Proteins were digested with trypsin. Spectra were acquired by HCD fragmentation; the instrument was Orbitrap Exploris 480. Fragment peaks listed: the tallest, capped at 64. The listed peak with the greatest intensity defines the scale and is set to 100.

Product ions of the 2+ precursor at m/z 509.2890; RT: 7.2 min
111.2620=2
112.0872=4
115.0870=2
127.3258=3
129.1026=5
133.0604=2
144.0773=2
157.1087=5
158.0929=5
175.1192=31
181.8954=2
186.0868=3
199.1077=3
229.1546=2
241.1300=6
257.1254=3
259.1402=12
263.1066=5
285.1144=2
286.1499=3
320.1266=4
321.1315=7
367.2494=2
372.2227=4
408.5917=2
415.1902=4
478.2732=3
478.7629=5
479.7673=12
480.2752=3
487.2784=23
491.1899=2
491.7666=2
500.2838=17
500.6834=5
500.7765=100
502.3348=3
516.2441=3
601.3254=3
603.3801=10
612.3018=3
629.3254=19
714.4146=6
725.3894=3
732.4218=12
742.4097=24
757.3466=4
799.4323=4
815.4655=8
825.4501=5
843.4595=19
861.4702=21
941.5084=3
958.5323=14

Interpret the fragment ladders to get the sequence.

The precursor sits at m/z 509.2890 with charge 2+, so the neutral mass is 1016.563 Da.

y-ion series, C-terminus onward, starting at 19.018 (water plus a proton):
y1 175.1192: +156.1014 = R
y 502.3348: +327.2156 = residues left unassigned
y 603.3801: +101.0453 = T
y 732.4218: +129.0417 = E
y 861.4702: +129.0484 = E
Subtract the last y ion from the whole peptide (MH+): 156.10 = R

b series, read from the N-terminus, starting from a proton (1.007):
b2 286.1499: +285.1426 = a gap consistent with E + R, or V + W
b3 415.1902: +129.0403 = E
b4 516.2441: +101.0539 = T
b5 629.3254: +113.0813 = L/I
b6 742.4097: +113.0843 = L/I
b7 843.4595: +101.0498 = T
Subtracting water and the last b ion from MH+: 156.10 = R

The peptide REETIITR is the match, with a theoretical mass of 1016.561 Da. The masses do not tell L from I, so that choice is not read from the ladders.

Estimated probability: 99%
Explained peaks:
precursor-NH3++	500.7765
y1+	175.1192
b6+	742.4097
y7+	861.4702
b5+	629.3254
b7+	843.4595
precursor-H2O++	500.2838
y6+	732.4218
y2-NH3+	259.1402
y5+	603.3801
a7+	815.4655
y6-H2O+	714.4146
y1-NH3+	158.0929
b7-H2O+	825.4501
y1-H2O+	157.1087
imm R-NH3	112.0872
y3-NH3+	372.2227
b3+	415.1902
b5-NH3+	612.3018
b6-NH3+	725.3894
b4+	516.2441
y4+	502.3348
b2+	286.1499